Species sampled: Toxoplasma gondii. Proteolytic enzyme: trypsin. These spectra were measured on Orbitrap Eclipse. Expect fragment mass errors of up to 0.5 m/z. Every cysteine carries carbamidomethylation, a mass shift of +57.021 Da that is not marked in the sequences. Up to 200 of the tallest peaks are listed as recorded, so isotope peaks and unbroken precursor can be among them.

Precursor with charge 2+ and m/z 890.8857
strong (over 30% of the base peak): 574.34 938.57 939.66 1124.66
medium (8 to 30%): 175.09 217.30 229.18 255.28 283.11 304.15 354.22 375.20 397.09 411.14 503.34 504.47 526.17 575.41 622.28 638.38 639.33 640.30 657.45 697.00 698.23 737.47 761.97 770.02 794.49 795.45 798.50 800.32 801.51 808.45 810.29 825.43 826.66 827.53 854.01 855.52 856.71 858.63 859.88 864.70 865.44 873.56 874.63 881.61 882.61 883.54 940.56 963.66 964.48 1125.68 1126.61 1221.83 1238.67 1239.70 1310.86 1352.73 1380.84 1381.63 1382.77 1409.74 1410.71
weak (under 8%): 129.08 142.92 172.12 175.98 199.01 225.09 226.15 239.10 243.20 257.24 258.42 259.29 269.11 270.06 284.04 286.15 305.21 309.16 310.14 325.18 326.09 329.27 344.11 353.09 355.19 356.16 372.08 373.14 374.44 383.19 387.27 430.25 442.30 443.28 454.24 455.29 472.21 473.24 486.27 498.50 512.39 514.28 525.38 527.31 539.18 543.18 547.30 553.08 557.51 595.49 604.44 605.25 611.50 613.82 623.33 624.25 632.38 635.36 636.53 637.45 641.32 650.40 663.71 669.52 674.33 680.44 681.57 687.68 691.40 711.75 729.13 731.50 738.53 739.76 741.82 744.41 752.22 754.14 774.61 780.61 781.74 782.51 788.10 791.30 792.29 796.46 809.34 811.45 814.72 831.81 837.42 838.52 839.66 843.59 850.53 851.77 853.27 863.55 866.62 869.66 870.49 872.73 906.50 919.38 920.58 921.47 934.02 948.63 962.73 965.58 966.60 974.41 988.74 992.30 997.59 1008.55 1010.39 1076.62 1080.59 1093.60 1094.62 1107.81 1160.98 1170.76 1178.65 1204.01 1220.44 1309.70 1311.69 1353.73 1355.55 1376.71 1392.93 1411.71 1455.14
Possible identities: {"EGGGAGNNWGSGYAQAER": "secure"}
Modifications: none | Formula: C73H105N25O28 | Theoretical neutral mass: 1779.7561 Da | Precursor error: +0.4 ppm | Explained intensity: 36% | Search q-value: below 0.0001 | Protein: Tubulin gamma chain (TGME49_226870, S8F111) | Protein positions: 98-115 | Protein's organism: Toxoplasma gondii | Residues whose order the peaks leave open: G2-A5
Marked peaks:
  175.09 y1
  304.15 y2
  354.22 b5-18
  375.20 y3
  503.34 y4
  504.47 y4 isotope
  525.38 b7-18
  574.34 y5
  575.41 y5 isotope
  640.30 b8-17
  641.32 b8-17 isotope
  657.45 b8
  737.47 y6
  738.53 y6 isotope
  794.49 y7
  795.45 y7 isotope
  825.43 b9-18
  826.66 y17^2
  863.55 y8-18
  881.61 y8
  920.58 y9-18
  921.47 y9-17
  938.57 y9
  939.66 y9 isotope
  1124.66 y10
  1125.68 y10 isotope
  1238.67 y11
  1239.70 y11 isotope
  1352.73 y12
  1353.73 y12 isotope
  1409.74 y13
  1410.71 y13 isotope